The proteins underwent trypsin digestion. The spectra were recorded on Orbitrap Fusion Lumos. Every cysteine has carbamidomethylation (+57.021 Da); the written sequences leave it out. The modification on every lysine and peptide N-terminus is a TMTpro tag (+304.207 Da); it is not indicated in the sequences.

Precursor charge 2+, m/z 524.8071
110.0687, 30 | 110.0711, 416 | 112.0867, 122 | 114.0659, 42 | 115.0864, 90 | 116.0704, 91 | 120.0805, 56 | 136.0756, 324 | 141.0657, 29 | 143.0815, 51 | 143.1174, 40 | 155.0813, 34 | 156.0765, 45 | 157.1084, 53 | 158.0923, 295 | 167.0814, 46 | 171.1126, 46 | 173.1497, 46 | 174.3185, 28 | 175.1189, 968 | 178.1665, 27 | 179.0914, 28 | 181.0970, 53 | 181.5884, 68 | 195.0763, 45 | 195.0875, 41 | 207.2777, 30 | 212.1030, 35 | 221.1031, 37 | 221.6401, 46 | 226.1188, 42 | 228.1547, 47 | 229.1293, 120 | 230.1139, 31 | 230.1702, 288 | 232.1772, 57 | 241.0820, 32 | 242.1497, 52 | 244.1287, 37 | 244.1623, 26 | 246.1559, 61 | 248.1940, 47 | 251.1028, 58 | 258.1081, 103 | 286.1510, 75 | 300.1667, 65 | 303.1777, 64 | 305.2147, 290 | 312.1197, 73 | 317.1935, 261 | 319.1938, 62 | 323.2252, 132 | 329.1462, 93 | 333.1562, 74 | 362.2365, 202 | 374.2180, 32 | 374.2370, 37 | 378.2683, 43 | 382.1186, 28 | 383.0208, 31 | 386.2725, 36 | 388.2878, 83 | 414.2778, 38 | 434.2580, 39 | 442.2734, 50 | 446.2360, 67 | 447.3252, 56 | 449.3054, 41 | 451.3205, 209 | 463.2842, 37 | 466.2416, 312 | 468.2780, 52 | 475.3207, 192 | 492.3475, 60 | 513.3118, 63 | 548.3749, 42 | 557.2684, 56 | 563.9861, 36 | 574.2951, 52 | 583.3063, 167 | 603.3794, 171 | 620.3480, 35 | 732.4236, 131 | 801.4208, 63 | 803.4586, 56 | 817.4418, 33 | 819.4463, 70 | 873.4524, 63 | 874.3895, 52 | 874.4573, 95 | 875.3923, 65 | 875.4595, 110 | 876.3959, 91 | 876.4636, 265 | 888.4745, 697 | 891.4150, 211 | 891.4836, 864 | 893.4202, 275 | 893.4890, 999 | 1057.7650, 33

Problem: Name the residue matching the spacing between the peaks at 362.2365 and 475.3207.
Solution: The spacing of 113.0842 matches leucine or isoleucine (L/I), whose residue mass is 113.0841.

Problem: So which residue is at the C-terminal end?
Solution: Arginine (R)

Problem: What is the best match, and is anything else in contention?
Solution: GLQEAAR (99%)

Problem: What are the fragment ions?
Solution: 175.12 y1; 246.16 y2; 317.19 y3; 446.24 y4; 574.30 y5; 362.24 b1; 475.32 b2; 603.38 b3; 732.42 b4; 803.46 b5; 157.11 y1-H2O; 158.09 y1-NH3; 229.13 y2-NH3; 300.17 y3-NH3; 557.27 y5-NH3; 447.33 a2; 329.15 internal QEA; 112.09 imm(R-NH3); 305.21 whole tag